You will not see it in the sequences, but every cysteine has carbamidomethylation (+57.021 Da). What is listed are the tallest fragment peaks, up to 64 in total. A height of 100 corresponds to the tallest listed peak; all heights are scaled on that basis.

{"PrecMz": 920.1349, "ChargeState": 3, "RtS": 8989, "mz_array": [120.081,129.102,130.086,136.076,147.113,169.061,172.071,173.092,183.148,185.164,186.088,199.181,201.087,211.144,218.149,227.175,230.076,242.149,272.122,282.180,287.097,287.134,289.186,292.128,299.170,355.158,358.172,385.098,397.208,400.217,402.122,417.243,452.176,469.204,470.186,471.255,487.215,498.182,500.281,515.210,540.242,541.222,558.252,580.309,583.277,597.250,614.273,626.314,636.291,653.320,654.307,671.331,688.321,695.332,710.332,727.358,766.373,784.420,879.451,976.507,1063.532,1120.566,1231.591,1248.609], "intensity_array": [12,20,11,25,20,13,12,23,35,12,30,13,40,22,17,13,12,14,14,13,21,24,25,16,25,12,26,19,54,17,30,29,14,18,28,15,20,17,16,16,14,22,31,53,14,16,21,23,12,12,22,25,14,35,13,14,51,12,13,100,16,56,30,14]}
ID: AEATNAILVDNGDLIQGSPLADYQAAK (99%)
PTMs: none
Chemical formula: C119H192N32O43
Mass error: +0.3 ppm
Intensity explained: 82%
Backbone bonds with an ion: 18 of 26
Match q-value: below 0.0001
Ion assignments: 147.113 (y1); 218.149 (y2); 289.186 (y3); 417.243 (y4); 580.309 (y5); 695.332 (y6); 766.373 (y7); 879.451 (y8); 976.507 (y9); 1063.532 (y10); 1120.566 (y11); 1248.609 (y12); 201.087 (b2); 272.122 (b3); 487.215 (b5); 558.252 (b6); 671.331 (b7); 784.420 (b8); 129.102 (y1-H2O); 130.086 (y1-NH3); 400.217 (y4-NH3); 1231.591 (y12-NH3); 355.158 (b4-H2O); 469.204 (b5-H2O); 470.186 (b5-NH3); 540.242 (b6-H2O); 541.222 (b6-NH3); 653.320 (b7-H2O); 654.307 (b7-NH3); 173.092 (a2); 172.071 (internal NG); 183.148 (internal PL-CO); 186.088 (internal NA); 199.181 (internal IL-CO); 211.144 (internal PL); 227.175 (internal IL); 230.076 (internal DN); 242.149 (internal IQ); 282.180 (internal PLA); 287.097 (internal DNG); 287.134 (internal ATN); 292.128 (internal YQ); 299.170 (internal NAI); 358.172 (internal ATNA); 397.208 (internal PLAD); 402.122 (internal DNGD); 136.076 (immonium Y)

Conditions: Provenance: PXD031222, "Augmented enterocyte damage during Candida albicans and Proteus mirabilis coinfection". Organisms in this study: Candida albicans and Proteus mirabilis HI4320. Experimental condition: strain: HI4320; medium: KBM cell culture medium; treatment: none (unconditioned medium); time: 5 h. Enzymatic digestion was performed using trypsin. Spectra from Q Exactive HF.